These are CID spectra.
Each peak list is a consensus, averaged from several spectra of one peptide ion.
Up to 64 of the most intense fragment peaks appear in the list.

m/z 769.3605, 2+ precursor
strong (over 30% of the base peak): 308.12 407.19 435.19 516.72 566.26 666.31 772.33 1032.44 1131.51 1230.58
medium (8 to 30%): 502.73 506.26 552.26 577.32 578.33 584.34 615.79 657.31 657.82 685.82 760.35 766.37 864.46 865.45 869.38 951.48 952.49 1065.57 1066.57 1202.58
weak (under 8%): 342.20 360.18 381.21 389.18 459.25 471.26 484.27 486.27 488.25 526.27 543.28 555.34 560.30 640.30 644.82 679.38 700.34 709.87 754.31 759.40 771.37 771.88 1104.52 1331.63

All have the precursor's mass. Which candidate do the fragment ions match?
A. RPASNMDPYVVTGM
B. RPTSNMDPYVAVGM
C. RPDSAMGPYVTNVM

A. A count of matched b and y ions gives 17 for A, 2 for B and 0 for C.

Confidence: 0.99
Explained peaks: 308.12 (y3), 407.19 (y4), 506.26 (y5), 766.37 (y7), 526.27 (b5), 657.31 (b6), 772.33 (b7), 869.38 (b8), 435.19 (b8++), 1032.44 (b9), 516.72 (b9++), 1131.51 (b10), 566.26 (b10++), 1230.58 (b11), 615.79 (b11++), 1331.63 (b12), 666.31 (b12++), 389.18 (y4-H2O), 488.25 (y5-H2O), 754.31 (b7-H2O), 685.82 (b13-H2O++), 1202.58 (a11), 760.35 (precursor-H2O++), 360.18 (PYV internal), 459.25 (PYVV internal), 560.30 (PYVVT internal)